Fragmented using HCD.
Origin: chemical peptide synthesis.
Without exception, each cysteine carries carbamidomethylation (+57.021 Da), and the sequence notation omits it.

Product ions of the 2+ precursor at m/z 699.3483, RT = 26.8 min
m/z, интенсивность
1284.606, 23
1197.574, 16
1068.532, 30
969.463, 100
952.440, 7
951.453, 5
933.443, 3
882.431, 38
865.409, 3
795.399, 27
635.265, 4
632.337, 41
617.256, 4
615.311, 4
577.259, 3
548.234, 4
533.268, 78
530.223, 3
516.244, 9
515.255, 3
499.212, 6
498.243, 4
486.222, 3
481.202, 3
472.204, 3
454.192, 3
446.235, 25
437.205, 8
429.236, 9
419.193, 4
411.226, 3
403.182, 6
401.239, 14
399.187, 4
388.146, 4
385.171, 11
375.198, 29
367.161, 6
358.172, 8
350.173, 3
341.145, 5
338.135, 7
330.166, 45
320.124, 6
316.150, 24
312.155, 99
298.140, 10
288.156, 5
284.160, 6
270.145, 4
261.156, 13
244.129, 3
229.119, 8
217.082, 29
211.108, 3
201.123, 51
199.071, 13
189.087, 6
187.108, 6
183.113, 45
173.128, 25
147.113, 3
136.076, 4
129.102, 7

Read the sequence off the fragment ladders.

With a charge of 2+, the precursor at m/z 699.3483 amounts to 1396.682 Da as a neutral molecule.

Reading from the C-terminal end, the y series starts at water plus a proton (19.018):
y1 147.113: +128.095 = K
y2 261.156: +114.043 = N
y3 375.198: +114.042 = N
y4 446.235: +71.037 = A
y5 533.268: +87.033 = S
y6 632.337: +99.069 = V
y7 795.399: +163.062 = Y
y8 882.431: +87.032 = S
y9 969.463: +87.032 = S
y10 1068.532: +99.069 = V
y11 1197.574: +129.042 = E
y12 1284.606: +87.032 = S
Mass difference, last y ion to MH+: 113.08 = L/I

The b series goes from the N-terminus, and its starting value is a proton (1.007):
b2 201.123: +200.116 = possibly L/I + S, or T + V
b3 330.166: +129.043 = E
b4 429.236: +99.070 = V

The matched sequence, ISEVSSYVSANNK, has a theoretical mass of 1396.683 Da. The masses do not tell L from I, so that choice is not read from the ladders.

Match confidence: secure
Ion assignments:
- y1, 147.11
- y2, 261.16
- y3, 375.20
- y4, 446.24
- y5, 533.27
- y6, 632.34
- y7, 795.40
- y8, 882.43
- y9, 969.46
- y10, 1068.53
- y11, 1197.57
- y12, 1284.61
- b2, 201.12
- b3, 330.17
- b4, 429.24
- y1-H2O, 129.10
- y2-NH3, 244.13
- y3-NH3, 358.17
- y5-H2O, 515.26
- y5-NH3, 516.24
- y6-NH3, 615.31
- y8-NH3, 865.41
- y9-H2O, 951.45
- y9-NH3, 952.44
- b2-H2O, 183.11
- b3-H2O, 312.16
- b4-H2O, 411.23
- a2, 173.13
- a4, 401.24
- int. VS, 187.11
- int. SE-CO, 189.09
- int. SE-H2O, 199.07
- int. EV-H2O, 211.11
- int. SE, 217.08
- int. EV, 229.12
- int. SEV-H2O, 298.14
- int. SEV, 316.15
- int. SSY-H2O, 320.12
- int. SSY, 338.14
- int. SYV, 350.17
- int. SEVS, 403.18
- int. VSSY, 437.21
- immonium Y, 136.08